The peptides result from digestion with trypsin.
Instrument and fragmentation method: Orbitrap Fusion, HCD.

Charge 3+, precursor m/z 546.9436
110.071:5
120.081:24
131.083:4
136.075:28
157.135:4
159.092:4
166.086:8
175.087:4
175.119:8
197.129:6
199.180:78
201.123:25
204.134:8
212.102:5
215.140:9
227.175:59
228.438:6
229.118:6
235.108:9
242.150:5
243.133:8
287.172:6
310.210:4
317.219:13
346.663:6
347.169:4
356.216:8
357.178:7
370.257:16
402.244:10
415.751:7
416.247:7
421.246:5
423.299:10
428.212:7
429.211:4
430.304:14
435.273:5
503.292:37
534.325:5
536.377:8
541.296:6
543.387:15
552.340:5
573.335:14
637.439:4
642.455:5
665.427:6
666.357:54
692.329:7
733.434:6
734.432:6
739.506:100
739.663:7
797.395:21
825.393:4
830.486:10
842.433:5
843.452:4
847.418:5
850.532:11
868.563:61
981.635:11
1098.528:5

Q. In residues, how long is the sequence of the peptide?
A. Number of residues: 14.

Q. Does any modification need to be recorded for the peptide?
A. None.

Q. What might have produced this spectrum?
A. DLQALTEAMYTNLR (confident, 99%)

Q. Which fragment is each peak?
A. 175.119 y1, 402.244 y3, 503.292 y4, 666.357 y5, 797.395 y6, 1098.528 y9, 229.118 b2, 357.178 b3, 428.212 b4, 541.296 b5, 825.393 b8-NH3, 201.123 a2, 136.075 imm(Y)
Probably co-isolated: LLEPVLLLGK, charge 2, m/z 547.86; its peaks: 204.134 y2, 227.175 b2, 317.219 y3, 356.216 b3, 430.304 y4, 543.387 y5, 552.340 b5, 642.455 y6, 739.506 y7, 981.635 y9